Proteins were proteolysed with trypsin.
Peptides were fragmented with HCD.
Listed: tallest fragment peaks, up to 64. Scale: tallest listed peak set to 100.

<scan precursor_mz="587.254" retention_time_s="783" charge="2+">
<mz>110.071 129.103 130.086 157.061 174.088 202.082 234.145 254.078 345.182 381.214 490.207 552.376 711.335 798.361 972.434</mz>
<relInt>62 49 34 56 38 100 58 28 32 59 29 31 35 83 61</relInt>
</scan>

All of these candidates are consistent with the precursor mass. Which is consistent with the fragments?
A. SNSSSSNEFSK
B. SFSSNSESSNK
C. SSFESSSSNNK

Which one? A, SNSSSSNEFSK. Ion matches (b and y): 6 for A, 0 for B and 0 for C.

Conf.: almost certain
Ions assigned:
- y1-H2O, 129.10
- y1-NH3, 130.09
- a2, 174.09
- b2, 202.08
- y2, 234.15
- y3, 381.21
- y6, 711.34
- y7, 798.36
- y9, 972.43